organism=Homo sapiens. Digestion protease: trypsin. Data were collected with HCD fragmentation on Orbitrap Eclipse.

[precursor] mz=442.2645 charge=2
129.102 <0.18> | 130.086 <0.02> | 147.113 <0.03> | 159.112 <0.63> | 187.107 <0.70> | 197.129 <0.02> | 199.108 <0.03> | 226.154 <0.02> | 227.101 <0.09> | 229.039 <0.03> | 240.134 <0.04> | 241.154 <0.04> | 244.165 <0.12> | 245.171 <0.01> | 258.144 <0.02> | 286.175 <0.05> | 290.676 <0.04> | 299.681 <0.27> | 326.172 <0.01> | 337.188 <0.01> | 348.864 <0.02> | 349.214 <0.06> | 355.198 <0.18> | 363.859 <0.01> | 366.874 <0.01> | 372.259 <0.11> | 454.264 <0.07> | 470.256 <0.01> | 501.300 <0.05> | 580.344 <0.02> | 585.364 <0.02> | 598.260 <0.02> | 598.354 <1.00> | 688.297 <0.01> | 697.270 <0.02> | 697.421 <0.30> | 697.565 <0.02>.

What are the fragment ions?
147.11 is y1 +K, 244.17 is y2 +P, 372.26 is y3 +K, 501.30 is y4 +E, 598.35 is y5 +P, 299.68 is y5++, 697.42 is y6 +V, 349.21 is y6++, 187.11 is b2 +SV, 286.18 is b3 +V, 129.10 is y1-H2O, 130.09 is y1-NH3, 226.15 is y2-H2O, 580.34 is y5-H2O, 290.68 is y5-H2O++, 159.11 is a2, 197.13 is int VP, 199.11 is int PE-CO, 227.10 is int PE, 240.13 is int EK-H2O, 258.14 is int EK, 326.17 is int VPE, 337.19 is int PEK-H2O, 355.20 is int PEK, 454.26 is int VPEK, 245.17 is y2 iso1

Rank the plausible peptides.
SVVPEKPK
Confidence in the match: 0.99